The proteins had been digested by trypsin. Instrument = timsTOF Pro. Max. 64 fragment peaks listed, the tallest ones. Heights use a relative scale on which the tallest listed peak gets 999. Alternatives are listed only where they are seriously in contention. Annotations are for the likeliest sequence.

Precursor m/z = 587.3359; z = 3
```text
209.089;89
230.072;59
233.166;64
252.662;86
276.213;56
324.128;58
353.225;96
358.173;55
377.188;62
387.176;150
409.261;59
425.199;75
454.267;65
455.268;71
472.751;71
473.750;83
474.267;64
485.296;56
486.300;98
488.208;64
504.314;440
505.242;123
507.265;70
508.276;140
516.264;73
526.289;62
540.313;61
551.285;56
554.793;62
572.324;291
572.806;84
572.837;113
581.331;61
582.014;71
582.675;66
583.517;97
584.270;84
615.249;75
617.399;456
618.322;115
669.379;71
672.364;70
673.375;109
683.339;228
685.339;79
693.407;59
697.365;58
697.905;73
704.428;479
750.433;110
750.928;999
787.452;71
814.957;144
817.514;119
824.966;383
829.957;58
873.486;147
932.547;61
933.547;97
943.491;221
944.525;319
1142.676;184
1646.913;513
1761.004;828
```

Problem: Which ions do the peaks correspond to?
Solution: y4 504.314 | y4^2 252.662 | y5 617.399 | y6 704.428 | y7 817.514 | y7^2 409.261 | y8 932.547 | y10 1142.676 | y13^2 750.433 | y14 1646.913 | b5 618.322 | b8 943.491 | y4-H2O 486.300 | y14-H2O^2 814.957 | b3-H2O 358.173 | b6-H2O 697.365 | a2 233.166 | precursor-H2O^3 581.331 | int(KPLD) 454.267 | int(FDNK) 505.242 | int(PLDIS) 526.289

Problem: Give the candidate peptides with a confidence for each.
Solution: LFDNKPLDISLTQKK - firm

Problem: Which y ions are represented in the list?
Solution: y4, y5, y6, y7, y8, y10, y13 and y14.